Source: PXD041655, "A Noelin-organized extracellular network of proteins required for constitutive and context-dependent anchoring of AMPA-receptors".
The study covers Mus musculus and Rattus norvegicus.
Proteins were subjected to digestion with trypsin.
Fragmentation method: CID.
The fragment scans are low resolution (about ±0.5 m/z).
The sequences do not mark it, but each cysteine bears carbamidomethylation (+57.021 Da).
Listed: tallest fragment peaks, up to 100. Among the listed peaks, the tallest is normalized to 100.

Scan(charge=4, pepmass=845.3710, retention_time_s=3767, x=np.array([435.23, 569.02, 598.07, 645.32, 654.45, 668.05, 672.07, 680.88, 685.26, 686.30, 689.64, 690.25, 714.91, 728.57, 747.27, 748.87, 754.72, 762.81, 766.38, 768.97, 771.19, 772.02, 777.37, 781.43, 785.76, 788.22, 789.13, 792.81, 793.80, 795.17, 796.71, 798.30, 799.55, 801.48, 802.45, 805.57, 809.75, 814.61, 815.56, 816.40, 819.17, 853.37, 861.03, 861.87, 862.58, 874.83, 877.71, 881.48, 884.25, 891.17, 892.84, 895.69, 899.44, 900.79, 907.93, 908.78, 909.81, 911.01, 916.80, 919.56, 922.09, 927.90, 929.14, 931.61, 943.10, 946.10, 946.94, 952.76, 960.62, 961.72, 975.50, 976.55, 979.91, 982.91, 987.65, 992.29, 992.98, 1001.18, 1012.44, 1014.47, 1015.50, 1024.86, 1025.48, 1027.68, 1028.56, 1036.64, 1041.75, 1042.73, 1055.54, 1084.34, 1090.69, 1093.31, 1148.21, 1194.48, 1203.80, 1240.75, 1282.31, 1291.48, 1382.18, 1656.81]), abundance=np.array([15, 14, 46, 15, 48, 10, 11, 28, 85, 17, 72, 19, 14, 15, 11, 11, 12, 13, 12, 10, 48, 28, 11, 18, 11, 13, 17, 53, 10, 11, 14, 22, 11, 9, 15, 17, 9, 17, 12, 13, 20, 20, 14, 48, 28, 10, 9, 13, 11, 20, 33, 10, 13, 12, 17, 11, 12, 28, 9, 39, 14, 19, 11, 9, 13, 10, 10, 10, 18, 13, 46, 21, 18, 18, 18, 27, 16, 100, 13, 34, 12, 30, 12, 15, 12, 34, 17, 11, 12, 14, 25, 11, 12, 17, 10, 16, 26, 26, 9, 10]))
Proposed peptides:
1. YFHCPADSSELAYDPPVVMNADTLSYCQK [0.99]
PTMs: only the fixed ones; Calculated monoisotopic mass: 3377.4679 Da; Precursor error: -3.8 ppm; Matched intensity: 40%; Observed mass: 3377.455 Da
Peak identities: y3 (435.23), y4 (598.07), b11(2+) (654.45), y5 (685.26), y5 13C (686.30), b12(2+) (689.64), b13(2+) (771.19), y6 (798.30), y15(2+) (861.87), b7 (891.17), y7 (899.44), y16(2+) (919.56), b17(2+) (975.50), y17(2+) (1001.18), y8 (1014.47), y8 13C (1015.50), b18(2+) (1024.86), y18(2+) (1036.64), b19(2+) (1090.69), y19(2+) (1093.31), b10 (1194.48), b22(2+) (1240.75)